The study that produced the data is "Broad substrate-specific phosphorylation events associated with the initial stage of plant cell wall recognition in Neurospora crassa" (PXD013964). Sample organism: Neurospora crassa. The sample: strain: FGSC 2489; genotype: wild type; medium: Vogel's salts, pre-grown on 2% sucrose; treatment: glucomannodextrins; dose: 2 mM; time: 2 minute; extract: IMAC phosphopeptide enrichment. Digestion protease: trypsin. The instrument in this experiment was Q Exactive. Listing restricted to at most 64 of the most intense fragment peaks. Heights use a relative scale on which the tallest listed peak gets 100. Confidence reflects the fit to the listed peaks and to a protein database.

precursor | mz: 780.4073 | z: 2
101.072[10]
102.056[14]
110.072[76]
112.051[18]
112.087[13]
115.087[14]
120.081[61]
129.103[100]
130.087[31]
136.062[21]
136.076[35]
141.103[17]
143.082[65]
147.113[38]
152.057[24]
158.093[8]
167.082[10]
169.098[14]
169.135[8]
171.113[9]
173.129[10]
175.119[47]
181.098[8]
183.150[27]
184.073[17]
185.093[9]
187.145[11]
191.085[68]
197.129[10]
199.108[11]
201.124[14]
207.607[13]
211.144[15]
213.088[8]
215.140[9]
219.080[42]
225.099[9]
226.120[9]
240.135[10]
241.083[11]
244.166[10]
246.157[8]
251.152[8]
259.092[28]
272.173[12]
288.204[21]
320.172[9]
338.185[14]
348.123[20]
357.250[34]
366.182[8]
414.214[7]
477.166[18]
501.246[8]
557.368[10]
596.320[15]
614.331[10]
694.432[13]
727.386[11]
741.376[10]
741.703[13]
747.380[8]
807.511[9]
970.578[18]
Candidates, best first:
* SMEEIYLHSLPIK - 99%
Modifications: none; Molecular formula: C71H114N16O21S; Theoretical neutral mass: 1558.8065 Da; Precursor mass error: -4.1 ppm; Matched intensity: 44%; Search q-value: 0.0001; Observed mass: 1558.800 Da; Order not shown by the fragments: S1-M2, S9-L10, P11-I12
Identified fragments:
ion	m/z
E immonium	102.06
H immonium	110.07
y1-H2O	129.10
y1-NH3	130.09
Y immonium	136.08
y1	147.11
a2	191.09
b2	219.08
internal-LHS-H2O	320.17
internal-LHS	338.19
b3	348.12
y3	357.25
internal-YLH	414.21
b4	477.17
internal-YLHS	501.25
y5	557.37
y6	694.43
y7	807.51
y8	970.58